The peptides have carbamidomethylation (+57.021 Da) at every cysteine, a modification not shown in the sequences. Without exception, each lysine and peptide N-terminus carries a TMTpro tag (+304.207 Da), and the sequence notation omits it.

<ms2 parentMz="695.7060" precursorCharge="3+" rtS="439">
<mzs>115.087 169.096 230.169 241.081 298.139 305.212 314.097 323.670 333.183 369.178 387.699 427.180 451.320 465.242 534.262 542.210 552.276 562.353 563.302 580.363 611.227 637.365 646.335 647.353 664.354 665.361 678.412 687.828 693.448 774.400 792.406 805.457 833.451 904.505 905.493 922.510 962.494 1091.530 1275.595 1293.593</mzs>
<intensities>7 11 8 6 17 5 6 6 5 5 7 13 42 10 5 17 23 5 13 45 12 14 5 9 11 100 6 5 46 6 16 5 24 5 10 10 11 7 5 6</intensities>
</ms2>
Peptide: CSLPAEEDSVLEK, confident
Mods: only the fixed ones | Molecular formula: C77[13C]14H151N17[15N]4O31S | Precursor error: +0.2 ppm | Intensity explained: 74% | Bond coverage: 10 of 12 | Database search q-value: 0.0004 | From protein: Microtubule-associated protein 4 (MAP4, P27816) | Position in protein: 635-647 | Species: Homo sapiens | Measured neutral mass: 2084.096 Da
Annotated peaks:
451.320	y1 +K
580.363	y2 +E
693.448	y3 +L
465.242	b1 +C
552.276	b2 +S
665.361	b3 +L
833.451	b5 +PA
962.494	b6 +E
1091.530	b7 +E
1293.593	b9 +DS
562.353	y2-H2O
534.262	b2-H2O
647.353	b3-H2O
1275.595	b9-H2O
637.365	a3
805.457	a5
169.096	internal-PA
298.139	internal-PAE
427.180	internal-PAEE
542.210	internal-PAEED
305.212	cleaved tag

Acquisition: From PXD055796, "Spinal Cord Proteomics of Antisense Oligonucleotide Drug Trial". The sample material stems from Homo sapiens. The sample: run type: fraction series; material: spinal cord tissue; extract: high-pH reversed-phase peptide fraction; fraction: 54. Protease used: trypsin. MS2 spectra: HCD, acquired on Orbitrap Astral.